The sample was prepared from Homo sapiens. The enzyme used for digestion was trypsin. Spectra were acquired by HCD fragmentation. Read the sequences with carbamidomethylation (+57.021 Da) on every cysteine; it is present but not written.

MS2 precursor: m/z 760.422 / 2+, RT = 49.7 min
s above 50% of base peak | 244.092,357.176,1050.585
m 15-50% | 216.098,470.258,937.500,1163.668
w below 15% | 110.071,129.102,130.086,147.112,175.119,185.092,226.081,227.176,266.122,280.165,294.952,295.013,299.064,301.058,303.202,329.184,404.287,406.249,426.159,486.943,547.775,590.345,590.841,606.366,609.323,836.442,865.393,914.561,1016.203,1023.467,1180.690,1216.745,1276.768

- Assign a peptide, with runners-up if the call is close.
  NELILTTESIMKK
Confidence: 0.99
Other possibilities: none

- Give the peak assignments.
  147.112: y1, 406.249: y3, 606.366: y5, 836.442: y7, 937.500: y8, 1050.585: y9, 1163.668: y10, 1276.768: y11, 244.092: b2, 357.176: b3, 470.258: b4, 129.102: y1-H2O, 130.086: y1-NH3, 226.081: b2-H2O, 216.098: a2, 329.184: a3, 227.176: internal LI